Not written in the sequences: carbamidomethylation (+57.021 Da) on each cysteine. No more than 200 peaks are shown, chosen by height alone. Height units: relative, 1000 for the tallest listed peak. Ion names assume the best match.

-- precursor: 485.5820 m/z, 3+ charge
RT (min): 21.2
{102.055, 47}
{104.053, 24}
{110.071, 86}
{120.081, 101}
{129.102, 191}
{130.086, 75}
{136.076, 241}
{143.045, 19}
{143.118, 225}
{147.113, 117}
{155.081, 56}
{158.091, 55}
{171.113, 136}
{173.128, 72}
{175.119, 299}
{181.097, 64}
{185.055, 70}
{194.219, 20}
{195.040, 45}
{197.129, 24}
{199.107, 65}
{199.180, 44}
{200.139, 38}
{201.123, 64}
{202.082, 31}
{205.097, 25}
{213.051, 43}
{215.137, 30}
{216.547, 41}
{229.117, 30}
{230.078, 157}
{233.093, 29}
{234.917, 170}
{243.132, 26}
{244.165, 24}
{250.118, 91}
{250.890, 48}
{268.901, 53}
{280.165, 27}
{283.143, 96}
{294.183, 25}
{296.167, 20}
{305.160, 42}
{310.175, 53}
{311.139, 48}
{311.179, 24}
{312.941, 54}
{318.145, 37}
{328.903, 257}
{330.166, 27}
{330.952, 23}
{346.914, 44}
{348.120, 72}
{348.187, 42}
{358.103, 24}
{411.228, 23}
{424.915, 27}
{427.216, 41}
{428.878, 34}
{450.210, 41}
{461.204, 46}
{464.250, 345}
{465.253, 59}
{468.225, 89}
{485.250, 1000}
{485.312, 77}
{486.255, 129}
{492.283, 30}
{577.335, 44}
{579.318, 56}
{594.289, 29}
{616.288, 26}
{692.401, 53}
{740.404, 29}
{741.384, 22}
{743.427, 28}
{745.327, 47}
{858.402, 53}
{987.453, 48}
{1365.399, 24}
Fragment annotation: 147.113 -> y(1); 348.187 -> y(3); 616.288 -> y(5); 745.327 -> y(6); 858.402 -> y(7); 987.453 -> y(8); 594.289 -> y(10)++; 428.878 -> y(11)+++; 171.113 -> b(2); 129.102 -> y(1)-H2O; 130.086 -> y(1)-NH3; 468.225 -> y(4)-NH3; 579.318 -> b(6)-H2O; 692.401 -> b(7)-H2O; 143.118 -> a(2); 330.166 -> internal TVE; 427.216 -> internal PTVE; 102.055 -> imm(E); 104.053 -> imm(M); 110.071 -> imm(H)
Best hit: GIPTVEIEMHSNK
ID confidence: 0.99
Could also be: none in contention
Modified residues: none; Mass error: +0.5 ppm; From protein: phosphopyruvate hydratase (H312_01500, A0A059F2B4); Position in protein: 18-30; Organism: Anncaliia algerae; Measured neutral mass: 1453.724 Da

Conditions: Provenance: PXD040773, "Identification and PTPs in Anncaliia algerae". Derived from Anncaliia algerae. Experimental condition: material: purified polar tubes from germinated spores; extract: 2.5% SDS extract. Proteolysis was carried out with trypsin. Instrument: Q Exactive HF, HCD.